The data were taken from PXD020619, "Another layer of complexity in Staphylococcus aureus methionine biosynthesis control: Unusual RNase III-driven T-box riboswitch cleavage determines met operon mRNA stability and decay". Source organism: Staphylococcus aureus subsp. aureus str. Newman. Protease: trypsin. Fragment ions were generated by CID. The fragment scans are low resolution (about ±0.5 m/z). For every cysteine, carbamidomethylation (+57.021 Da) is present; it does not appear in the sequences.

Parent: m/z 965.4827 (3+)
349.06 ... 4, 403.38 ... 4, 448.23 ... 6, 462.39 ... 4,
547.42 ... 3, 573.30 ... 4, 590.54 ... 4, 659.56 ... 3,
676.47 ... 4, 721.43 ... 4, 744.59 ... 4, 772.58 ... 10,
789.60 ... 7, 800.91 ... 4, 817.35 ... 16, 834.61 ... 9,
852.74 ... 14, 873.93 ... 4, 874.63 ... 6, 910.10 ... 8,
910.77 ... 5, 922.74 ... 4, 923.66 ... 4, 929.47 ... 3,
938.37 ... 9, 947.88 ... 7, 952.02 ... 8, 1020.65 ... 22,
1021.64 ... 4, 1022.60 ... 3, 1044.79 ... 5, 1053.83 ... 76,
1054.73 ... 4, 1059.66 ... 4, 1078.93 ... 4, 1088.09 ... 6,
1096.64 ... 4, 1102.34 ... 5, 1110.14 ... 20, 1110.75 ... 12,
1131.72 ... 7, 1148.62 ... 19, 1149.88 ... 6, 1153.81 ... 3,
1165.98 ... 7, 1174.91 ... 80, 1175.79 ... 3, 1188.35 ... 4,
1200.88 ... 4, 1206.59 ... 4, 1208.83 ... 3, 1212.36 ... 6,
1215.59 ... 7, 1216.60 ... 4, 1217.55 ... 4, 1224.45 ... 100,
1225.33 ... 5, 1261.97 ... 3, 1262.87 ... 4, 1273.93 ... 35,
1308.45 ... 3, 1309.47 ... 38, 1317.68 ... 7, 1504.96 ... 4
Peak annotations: 462.39 (y4), 590.54 (y5), 721.43 (y6), 834.61 (y7), 1020.65 (y9), 1148.62 (y10), 1261.97 (y11), 1504.96 (y13), 852.74 (y15²⁺), 910.10 (y16²⁺), 1053.83 (y18²⁺), 1110.14 (y19²⁺), 1174.91 (y20²⁺), 1224.45 (y21²⁺), 1273.93 (y22²⁺), 1309.47 (y23²⁺), 448.23 (b4), 547.42 (b5), 676.47 (b6), 789.60 (b7), 1262.87 (b11), 938.37 (b16²⁺), 1131.72 (y10-NH3), 772.58 (b7-NH3), 1059.66 (b9-NH3), 817.35 (y14²⁺ or b14²⁺), 1021.64 (y9 iso1)
Sequence: YNAVVEIWTDAKDQIQGELMQSLDK
Probability correct: 0.99
Modifications: none; Monoisotopic mass: 2893.4168 Da; Share of listed intensity explained: 74%; Cleavages seen: 17 of 24; Precursor neutral mass: 2893.426 Da; Residues the ladder does not order: Y1-N2, W8-T9, D13-Q14, G17-E18, S22-K25